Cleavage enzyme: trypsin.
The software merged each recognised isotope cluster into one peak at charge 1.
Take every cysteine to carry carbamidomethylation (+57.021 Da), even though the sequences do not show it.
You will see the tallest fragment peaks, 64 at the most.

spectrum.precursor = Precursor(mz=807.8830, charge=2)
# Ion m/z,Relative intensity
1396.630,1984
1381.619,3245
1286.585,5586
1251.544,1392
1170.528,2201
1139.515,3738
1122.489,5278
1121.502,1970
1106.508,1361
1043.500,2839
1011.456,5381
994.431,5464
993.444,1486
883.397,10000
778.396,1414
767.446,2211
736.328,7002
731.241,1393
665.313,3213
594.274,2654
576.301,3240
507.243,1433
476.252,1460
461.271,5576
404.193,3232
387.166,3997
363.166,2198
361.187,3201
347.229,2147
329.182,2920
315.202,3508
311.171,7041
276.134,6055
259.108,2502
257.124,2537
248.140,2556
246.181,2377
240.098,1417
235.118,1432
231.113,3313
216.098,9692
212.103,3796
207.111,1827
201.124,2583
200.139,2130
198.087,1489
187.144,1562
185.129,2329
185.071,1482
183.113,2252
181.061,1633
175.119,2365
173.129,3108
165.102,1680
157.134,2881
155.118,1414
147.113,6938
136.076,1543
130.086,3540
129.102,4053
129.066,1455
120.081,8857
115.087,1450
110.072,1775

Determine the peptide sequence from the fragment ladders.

The precursor sits at m/z 807.8830 with charge 2+, so the neutral mass is 1613.751 Da.

y ions read from the C-terminal end; the starting point is water plus a proton (19.018):
y1 147.113: +128.095 = K
y2 246.181: +99.068 = V
y3 347.229: +101.048 = T
y4 461.271: +114.042 = N
y5 576.301: +115.030 = D
y6 736.328: +160.027 = C(+57.02)
y7 883.397: +147.069 = F
y8 1011.456: +128.059 = Q
y9 1139.515: +128.059 = Q
y10 1286.585: +147.070 = F
Spacing between the final y ion and MH+: 328.17 = a stretch of undetermined residues

b series (read from the N-terminus; start 1.007, a proton):
b2 201.124: +200.117 = maybe L/I + S, or T + V; order not shown
b3 329.182: +128.058 = Q
b4 476.252: +147.070 = F

Combined: [200.117 Da]QFQQFCDNTVK. These steps give only the mass of each gap.

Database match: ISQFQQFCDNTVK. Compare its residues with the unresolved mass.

Gap 200.117 -> IS (200.116)
Total: 1613.751 Da calculated, 1613.751 Da from the precursor.

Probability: 99%
Ions assigned:
immonium F 120.081
y1-H2O 129.102
y1-NH3 130.086
y1 147.113
a2 173.129
b2-H2O 183.113
SQ-H2O internal 198.087
b2 201.124
SQ internal 216.098
y2 246.181
QF-CO internal 248.140
QQ internal 257.124
QF internal 276.134
b3-H2O 311.171
b3 329.182
y3 347.229
SQF internal 363.166
QFQ internal 404.193
y4 461.271
b4 476.252
y5 576.301
y6 736.328
y7 883.397
y8-H2O 993.444
y8-NH3 994.431
y8 1011.456
y9-H2O 1121.502
y9-NH3 1122.489
y9 1139.515
y10 1286.585
y11-H2O 1396.630